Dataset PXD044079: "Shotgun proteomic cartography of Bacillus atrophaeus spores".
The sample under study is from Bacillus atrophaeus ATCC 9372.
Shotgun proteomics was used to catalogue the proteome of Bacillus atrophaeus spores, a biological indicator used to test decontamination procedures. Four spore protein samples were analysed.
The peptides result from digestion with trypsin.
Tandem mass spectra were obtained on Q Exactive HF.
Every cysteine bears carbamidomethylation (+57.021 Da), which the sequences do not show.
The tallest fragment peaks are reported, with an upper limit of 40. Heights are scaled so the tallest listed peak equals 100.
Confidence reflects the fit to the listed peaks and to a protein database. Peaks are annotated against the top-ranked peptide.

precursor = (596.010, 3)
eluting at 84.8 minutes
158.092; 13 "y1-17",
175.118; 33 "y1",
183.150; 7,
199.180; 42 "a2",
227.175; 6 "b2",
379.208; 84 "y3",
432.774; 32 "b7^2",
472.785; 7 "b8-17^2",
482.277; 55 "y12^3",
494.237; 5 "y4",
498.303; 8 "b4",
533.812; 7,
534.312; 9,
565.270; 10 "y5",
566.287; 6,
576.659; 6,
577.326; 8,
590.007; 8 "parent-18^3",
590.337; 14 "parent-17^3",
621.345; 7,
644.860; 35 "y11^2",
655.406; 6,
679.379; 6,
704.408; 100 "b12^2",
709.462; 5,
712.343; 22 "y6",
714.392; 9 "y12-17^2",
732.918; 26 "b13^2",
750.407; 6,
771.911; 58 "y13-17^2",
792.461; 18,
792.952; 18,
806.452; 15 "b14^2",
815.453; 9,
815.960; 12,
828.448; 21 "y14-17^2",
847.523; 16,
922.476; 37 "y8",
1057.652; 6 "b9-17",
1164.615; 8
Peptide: LIDRPIRPLFADGFR
Match confidence: high, 99%
Close rivals: none in contention
PTMs: none; Calculated monoisotopic mass: 1785.0050 Da; Protein: Polyribonucleotide nucleotidyltransferase (pnp, A0ABM5LWP3); Position in protein: 94-108; Neutral mass: 1785.008 Da; Stretches of unproven order: P5-R7, P8-L9